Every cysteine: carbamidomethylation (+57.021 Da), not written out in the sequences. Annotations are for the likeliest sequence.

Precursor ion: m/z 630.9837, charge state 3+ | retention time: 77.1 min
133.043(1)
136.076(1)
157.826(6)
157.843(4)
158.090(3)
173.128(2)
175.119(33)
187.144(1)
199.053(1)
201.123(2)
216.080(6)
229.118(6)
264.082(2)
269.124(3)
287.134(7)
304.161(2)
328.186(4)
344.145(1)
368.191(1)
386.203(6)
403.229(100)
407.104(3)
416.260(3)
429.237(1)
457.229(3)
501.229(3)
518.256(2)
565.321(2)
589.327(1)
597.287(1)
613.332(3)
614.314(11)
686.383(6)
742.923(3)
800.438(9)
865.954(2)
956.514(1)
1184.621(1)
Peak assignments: 133.043 -> a1 | 158.090 -> y1-NH3 | 175.119 -> y1 | 264.082 -> a2 | 407.104 -> b3 | 416.260 -> y3 | 565.321 -> y9(2+) | 686.383 -> y11(2+) | 742.923 -> y12(2+) | 800.438 -> y13(2+) | 865.954 -> y14(2+)
Proposed peptide: CMDILELSERLDLQR
Certainty: very high, 99%
Mods: only the fixed ones; Calculated monoisotopic mass: 1889.9339 Da; Precursor error: -2.5 ppm; Bond coverage: 7 of 14; Taxon: Mus musculus; Order not shown by the fragments: L5-E6, L7-D12, L13-Q14

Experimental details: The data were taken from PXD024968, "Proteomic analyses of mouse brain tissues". This sample is of Mus musculus origin. Proteolytic enzyme: trypsin. Acquired on Q Exactive HF with HCD.